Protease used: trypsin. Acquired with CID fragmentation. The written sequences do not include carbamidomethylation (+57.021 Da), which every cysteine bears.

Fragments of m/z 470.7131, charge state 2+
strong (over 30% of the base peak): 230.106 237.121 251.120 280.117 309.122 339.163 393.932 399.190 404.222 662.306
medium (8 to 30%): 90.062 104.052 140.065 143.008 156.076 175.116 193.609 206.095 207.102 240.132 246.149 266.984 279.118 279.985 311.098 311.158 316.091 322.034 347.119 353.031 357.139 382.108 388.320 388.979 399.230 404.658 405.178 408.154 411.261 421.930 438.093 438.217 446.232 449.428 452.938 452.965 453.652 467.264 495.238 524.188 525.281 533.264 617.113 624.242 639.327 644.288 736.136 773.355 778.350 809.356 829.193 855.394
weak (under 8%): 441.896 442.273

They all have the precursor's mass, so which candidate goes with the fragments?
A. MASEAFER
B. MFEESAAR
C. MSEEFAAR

Best fit: B

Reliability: near certain
Annotated peaks:
mz,ion
175.116,y1
404.222,y4
533.264,y5
662.306,y6
279.118,b2
408.154,b3
624.242,b5
193.609,y4-H2O++
644.288,y6-H2O
251.120,a2
104.052,imm M